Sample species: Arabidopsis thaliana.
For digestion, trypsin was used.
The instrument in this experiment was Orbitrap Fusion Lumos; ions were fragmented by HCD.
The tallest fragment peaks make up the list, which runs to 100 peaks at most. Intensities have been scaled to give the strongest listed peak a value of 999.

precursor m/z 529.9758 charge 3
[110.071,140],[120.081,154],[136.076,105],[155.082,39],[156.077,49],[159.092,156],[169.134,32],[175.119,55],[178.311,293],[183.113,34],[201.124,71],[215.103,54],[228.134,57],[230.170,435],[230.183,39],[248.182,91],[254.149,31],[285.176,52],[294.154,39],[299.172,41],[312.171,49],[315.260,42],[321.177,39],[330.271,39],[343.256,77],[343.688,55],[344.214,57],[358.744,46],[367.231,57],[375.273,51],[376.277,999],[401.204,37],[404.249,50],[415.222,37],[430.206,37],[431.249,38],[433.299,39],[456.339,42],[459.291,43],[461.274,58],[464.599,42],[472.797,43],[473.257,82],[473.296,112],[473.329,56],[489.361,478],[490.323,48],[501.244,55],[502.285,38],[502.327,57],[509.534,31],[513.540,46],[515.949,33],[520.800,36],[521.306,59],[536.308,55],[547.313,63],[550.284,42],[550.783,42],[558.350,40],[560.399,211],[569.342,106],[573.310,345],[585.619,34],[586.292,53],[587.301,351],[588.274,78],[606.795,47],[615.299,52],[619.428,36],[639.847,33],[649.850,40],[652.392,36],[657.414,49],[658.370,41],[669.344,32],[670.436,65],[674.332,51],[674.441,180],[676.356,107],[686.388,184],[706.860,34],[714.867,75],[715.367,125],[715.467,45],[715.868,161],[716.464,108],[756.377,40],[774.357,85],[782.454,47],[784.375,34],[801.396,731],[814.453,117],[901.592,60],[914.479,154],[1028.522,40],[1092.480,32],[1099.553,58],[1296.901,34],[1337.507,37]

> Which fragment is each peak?
- y1, 376.277
- y2, 489.361
- y3, 560.399
- y4, 674.441
- b1, 344.214
- b2, 473.257
- b3, 587.301
- b5, 801.396
- b6, 914.479
- b7, 1028.522
- b8, 1099.553
- y4-NH3, 657.414
- b4-NH3, 669.344
- b5-NH3, 784.375
- LNA internal, 299.172
- cleaved tag, 230.170

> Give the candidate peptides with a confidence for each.
[TMT6plex]-NENVDLNAIK[TMT6plex], firm, 99%

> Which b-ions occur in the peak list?
b1, b2, b3, b5, b6, b7 and b8.